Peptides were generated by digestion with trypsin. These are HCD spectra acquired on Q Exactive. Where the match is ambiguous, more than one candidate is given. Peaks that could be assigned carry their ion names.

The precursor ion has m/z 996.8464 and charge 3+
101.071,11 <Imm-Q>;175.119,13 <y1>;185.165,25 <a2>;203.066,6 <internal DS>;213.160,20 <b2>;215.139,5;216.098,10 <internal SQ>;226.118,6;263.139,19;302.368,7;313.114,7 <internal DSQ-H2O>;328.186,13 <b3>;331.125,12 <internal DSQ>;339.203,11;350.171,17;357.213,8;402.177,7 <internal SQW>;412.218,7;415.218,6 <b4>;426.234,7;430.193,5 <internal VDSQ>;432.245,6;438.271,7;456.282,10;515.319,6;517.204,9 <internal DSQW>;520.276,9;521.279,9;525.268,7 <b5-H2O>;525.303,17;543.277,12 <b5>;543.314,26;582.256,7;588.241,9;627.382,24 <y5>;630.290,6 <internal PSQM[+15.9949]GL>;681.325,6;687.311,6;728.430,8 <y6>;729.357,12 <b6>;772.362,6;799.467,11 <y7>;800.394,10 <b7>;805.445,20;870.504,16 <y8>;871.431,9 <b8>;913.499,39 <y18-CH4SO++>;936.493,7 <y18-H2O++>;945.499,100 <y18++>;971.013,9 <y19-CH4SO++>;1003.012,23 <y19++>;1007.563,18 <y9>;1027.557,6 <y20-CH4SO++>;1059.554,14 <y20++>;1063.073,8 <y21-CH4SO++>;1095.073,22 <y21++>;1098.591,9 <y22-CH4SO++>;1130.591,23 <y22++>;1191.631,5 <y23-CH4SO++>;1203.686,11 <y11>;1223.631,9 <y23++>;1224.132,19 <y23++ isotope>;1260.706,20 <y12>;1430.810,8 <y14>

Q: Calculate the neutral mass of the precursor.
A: A neutral mass of 2987.517 Da follows from (m/z − 1.00728) × 3.

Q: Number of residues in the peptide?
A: It contains 28 residues.

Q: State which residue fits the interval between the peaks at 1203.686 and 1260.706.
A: The interval measures 57.020 and matches glycine (G), residue mass 57.021.

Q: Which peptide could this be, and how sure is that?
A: IVDSQWAALDPSQM[+15.9949]GLGPVHAATPILER
How sure: secure, 99%

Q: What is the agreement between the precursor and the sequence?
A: The mass error is 0.0 ppm, as the calculated m/z is 996.8464.